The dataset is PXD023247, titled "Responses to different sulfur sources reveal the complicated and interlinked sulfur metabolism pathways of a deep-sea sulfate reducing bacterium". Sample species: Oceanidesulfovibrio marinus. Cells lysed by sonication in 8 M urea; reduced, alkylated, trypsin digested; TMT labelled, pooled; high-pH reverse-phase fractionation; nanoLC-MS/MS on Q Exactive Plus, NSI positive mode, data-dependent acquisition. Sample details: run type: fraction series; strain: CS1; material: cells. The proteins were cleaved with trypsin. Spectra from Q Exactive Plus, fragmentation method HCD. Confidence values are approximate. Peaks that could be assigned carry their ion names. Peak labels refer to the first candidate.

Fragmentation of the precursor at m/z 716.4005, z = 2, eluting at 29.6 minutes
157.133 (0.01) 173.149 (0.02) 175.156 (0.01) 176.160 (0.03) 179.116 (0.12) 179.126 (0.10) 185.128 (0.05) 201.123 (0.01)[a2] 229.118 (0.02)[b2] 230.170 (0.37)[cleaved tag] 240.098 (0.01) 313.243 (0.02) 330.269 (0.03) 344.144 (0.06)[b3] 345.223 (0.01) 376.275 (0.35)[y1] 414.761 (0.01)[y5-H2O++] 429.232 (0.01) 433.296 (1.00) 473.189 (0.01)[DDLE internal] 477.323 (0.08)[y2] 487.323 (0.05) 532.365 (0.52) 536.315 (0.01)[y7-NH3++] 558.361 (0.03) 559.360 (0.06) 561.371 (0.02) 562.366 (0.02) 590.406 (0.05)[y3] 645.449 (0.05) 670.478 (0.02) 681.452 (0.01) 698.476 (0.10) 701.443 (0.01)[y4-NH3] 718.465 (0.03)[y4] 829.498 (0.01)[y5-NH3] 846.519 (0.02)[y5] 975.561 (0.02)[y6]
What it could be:
- LDDLEQQLTK[+229.1629] - 99%
Formula: C59[13C]4H107N14[15N]O22 | Error: +3.1 ppm | Bonds covered: 8 of 9 | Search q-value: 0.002 | Source protein: Phosphoenolpyruvate synthase (DQK91_06945, A0A6P1ZK04) | Location: 661-670 | Taxon: Oceanidesulfovibrio marinus | Order not fixed by the main ion series: L1-D2